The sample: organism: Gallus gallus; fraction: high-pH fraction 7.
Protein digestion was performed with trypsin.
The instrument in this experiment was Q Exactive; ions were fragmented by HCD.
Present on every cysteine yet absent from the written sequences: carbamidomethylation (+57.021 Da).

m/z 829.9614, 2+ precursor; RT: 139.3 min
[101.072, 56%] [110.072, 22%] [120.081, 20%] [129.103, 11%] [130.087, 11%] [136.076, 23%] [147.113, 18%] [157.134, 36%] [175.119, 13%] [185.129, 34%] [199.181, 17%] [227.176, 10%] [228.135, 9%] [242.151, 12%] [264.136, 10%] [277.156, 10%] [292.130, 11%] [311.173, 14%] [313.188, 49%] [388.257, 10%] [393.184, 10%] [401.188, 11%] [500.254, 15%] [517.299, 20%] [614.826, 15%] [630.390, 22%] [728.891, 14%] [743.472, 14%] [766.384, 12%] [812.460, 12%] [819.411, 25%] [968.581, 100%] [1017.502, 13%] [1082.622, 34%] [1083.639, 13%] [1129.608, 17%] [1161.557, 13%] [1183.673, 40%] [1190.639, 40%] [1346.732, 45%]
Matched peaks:
| m/z | ion |
|---|---|
| 147.113 | y1 |
| 388.257 | y3 |
| 517.299 | y4 |
| 630.390 | y5 |
| 743.472 | y6 |
| 968.581 | y8 |
| 1082.622 | y9 |
| 1183.673 | y10 |
| 1346.732 | y11 |
| 185.129 | b2 |
| 313.188 | b3 |
| 129.103 | y1-H2O |
| 130.087 | y1-NH3 |
| 728.891 | y12-H2O 2+ |
| 157.134 | a2 |
| 199.181 | internal LL-CO |
| 227.176 | internal LL |
| 242.151 | internal LQ |
| 264.136 | internal QY-CO |
| 292.130 | internal QY |
| 101.072 | Q immonium |
| 136.076 | Y immonium |
Match: ALQYTNPQLLEQLK
Estimated confidence: 99%
Other contenders: none close
PTMs: none
Elemental formula: C75H123N19O23
Theoretical neutral mass: 1657.9039 Da
Mass error: +2.6 ppm
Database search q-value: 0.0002
Measured neutral mass: 1657.908 Da
Residues the ladder does not order: A1-L2, P7-Q8, Q12-L13